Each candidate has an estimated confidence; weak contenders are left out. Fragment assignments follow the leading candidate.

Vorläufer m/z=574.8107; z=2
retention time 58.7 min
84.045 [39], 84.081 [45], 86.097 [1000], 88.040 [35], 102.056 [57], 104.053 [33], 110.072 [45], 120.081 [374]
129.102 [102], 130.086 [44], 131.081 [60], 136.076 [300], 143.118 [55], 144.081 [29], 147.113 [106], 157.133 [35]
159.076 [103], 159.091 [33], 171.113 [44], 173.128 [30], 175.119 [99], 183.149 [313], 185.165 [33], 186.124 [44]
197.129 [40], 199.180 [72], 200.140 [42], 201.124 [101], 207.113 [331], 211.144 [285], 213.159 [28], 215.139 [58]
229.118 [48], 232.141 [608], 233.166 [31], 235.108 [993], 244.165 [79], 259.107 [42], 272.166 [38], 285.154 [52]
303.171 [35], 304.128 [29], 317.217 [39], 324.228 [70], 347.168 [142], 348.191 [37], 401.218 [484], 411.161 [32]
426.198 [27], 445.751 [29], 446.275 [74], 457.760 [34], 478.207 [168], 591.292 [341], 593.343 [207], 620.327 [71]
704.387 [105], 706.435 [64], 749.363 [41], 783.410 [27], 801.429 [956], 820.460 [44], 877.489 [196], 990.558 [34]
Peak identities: y1 (175.119); y2 (232.141); y3 (347.168); y4 (478.207); y5 (591.292); y7 (801.429); y7++ (401.218); y8++ (457.760); b2 (235.108); b3 (348.191); a2 (207.113); IP-CO internal (183.149); IP internal (211.144); IPI internal (324.228); immonium L/I (86.097); immonium M (104.053); immonium Y (136.076)
Candidate: YAIPIIMN[Deamidated]GR, 99%
Formula: C52H85N13O14S
Calculated mass: 1147.6060 Da
Mass error: +0.8 ppm
Explained intensity: 67%
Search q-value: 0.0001
Source protein: RNA helicase (PSYICH_LOCUS15060, A0A9P0D6S9)
Residues: 283-292
Species: Psylliodes chrysocephalus
Precursor neutral mass: 1147.607 Da
Order not shown by the fragments: Y1-A2, P4-I5

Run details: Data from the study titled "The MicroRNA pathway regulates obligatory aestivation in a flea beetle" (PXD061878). Biological source: Psylliodes chrysocephalus. The sample: material: whole body, adult females (pool of 4). Protease used: trypsin. The spectra come from Q Exactive, and fragmentation was by HCD.